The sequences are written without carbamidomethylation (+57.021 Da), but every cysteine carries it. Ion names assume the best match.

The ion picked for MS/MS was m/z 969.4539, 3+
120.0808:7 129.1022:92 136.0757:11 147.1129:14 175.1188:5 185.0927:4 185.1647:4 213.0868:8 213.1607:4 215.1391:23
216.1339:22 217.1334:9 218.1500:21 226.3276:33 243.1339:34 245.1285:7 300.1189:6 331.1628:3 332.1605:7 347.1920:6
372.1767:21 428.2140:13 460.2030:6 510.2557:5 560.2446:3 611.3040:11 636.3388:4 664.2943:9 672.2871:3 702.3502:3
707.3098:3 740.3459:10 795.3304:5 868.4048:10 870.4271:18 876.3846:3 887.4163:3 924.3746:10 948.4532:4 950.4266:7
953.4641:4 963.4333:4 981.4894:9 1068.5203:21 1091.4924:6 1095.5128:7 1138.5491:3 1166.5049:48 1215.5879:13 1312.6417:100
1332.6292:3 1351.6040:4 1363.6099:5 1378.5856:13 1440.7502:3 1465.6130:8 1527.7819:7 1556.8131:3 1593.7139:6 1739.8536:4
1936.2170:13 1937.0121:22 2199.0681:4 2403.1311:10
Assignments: 1312.6417 is y11 | 129.1022 is y1-H2O | 1166.5049 is b10 | 243.1339 is b2 | 215.1391 is a2 | 216.1339 is int. SK | 218.1500 is y2 | 372.1767 is b3 | 1068.5203 is y9 | 870.4271 is y15++ | 147.1129 is y1 | 1215.5879 is y10 | 1378.5856 is b12 | 428.2140 is int. PDSK | 136.0757 is imm Y | 611.3040 is y5 | 740.3459 is y6 | 2403.1311 is y21 | 868.4048 is y7 | 217.1334 is int. PF-CO | 981.4894 is y8 | 213.0868 is int. DP | 1465.6130 is b13 | 245.1285 is int. PF | 332.1605 is int. PFS | 950.4266 is b8 | 1527.7819 is y13 | 120.0808 is imm F | 347.1920 is y3 | 460.2030 is int. KDTD | 300.1189 is int. PDS | 1593.7139 is b14 | 510.2557 is y4 | 1739.8536 is y15 | 185.0927 is int. DP-CO | 702.3502 is int. PFSLQE | 1440.7502 is y12 | 331.1628 is int. DSK | 707.3098 is b6
Sequence: LEEMGFKDTDPDSKPFSLQETYEAK selected as M+1 [0.90]
Elemental formula: C128H193N29O46S
Theoretical neutral mass: 2904.3375 Da
Cleavages seen: 19 of 24
Observed mass: 2905.340 Da (M+1 peak)
Order taken from the database: L1-E2, G5-F6, K7-D8, T9-D10, P11-D12

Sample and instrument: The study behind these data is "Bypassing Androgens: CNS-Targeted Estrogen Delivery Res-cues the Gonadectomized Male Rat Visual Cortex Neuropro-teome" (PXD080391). organism=Rattus norvegicus. Recorded for this sample: strain: Brown Norway; material: visual cortex; treatment: orchiectomy. Peptides were generated by digestion with trypsin. Instrument | Orbitrap Exploris 480.